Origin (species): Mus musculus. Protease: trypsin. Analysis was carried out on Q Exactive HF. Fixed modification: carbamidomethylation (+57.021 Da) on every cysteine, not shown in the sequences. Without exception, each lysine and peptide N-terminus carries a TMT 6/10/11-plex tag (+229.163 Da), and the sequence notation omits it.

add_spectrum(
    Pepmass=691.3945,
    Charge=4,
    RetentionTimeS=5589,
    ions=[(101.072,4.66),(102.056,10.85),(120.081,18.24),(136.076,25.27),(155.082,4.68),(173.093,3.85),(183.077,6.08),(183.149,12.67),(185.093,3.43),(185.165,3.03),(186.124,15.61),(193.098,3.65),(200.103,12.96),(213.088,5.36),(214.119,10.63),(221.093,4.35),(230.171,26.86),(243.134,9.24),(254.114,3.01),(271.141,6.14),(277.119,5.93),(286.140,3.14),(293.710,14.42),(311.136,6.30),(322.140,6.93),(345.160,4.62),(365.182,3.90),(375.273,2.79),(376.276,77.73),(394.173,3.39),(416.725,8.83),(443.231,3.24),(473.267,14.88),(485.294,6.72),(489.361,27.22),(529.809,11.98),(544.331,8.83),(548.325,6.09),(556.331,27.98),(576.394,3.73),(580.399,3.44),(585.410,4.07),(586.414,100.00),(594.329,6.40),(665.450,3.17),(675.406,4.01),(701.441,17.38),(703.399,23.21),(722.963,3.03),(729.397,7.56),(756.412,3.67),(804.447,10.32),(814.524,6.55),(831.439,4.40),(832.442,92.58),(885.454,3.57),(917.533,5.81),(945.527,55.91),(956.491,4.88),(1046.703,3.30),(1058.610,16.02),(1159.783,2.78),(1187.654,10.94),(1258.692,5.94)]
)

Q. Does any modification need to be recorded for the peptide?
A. No.

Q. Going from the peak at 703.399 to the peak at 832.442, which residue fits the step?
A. It works out to 129.043, which fits glutamate (E) (residue mass 129.043).

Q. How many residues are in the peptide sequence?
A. It has 22 residues.

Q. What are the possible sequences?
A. PGTAFELLEAQAATGYVIDPIK
Match probability: 99%
Runners-up: none

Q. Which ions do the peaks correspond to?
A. y(3) at 586.414; b(6) at 832.442; y(1) at 376.276; b(7) at 945.527; b(4) at 556.331; y(2) at 489.361; tag ion at 230.171; imm. Y at 136.076; b(5) at 703.399; imm. F at 120.081; y(4) at 701.441; b(8) at 1058.610; y(3)^2 at 293.710; int(AQ) at 200.103; b(9) at 1187.654; imm. E at 102.056; a(6) at 804.447; int(EL) at 243.134; int(TGY) at 322.140; b(3) at 485.294; y(5) at 814.524; int(AQA) at 271.141; b(10) at 1258.692; int(FE) at 277.119; a(7) at 917.533; int(DP) at 213.088; int(TA-H2O) at 155.082; imm. Q at 101.072; int(GY) at 221.093; a(5) at 675.406; int(TA) at 173.093; int(GY-CO) at 193.098; int(DP-CO) at 185.093

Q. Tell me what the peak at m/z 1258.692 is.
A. That peak, m/z 1258.692, is b(10): the first 10 residues (PGTAFELLEA), charge 1+.

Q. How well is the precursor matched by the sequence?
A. Using the theoretical m/z of 691.3900, one obtains an error of +6.6 ppm.

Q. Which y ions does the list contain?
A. y1, y2, y3, y4 and y5.

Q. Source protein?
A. Plectin (Plec, Q9QXS1), residues 4104 to 4125.